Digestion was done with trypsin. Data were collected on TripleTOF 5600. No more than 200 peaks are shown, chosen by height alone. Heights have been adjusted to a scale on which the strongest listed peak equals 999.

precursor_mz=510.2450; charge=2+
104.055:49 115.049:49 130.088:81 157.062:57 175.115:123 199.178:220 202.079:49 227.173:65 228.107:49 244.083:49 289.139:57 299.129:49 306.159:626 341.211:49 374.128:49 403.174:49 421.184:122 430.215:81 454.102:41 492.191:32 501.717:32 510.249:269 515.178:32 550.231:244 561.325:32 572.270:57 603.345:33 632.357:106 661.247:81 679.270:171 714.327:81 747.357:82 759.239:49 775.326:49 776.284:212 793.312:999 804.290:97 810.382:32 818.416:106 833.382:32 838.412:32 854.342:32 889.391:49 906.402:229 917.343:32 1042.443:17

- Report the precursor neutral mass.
  The value is 1018.475 Da, the product of (m/z − 1.00728) and 2.

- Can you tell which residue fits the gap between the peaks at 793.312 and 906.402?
  The spacing of 113.090 matches leucine or isoleucine (L/I), whose residue mass is 113.084.

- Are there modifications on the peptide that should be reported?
  No, none.

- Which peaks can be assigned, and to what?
  175.115 y(1)
306.159 y(2)
421.184 y(3)
550.231 y(4)
679.270 y(5)
793.312 y(6)
906.402 y(7)
227.173 b(2)
714.327 b(6)
403.174 y(3)-H2O
776.284 y(6)-NH3
199.178 a(2)
104.055 immonium M

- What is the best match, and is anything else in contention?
  LLNEEDMR
Confidence: very strong, 99%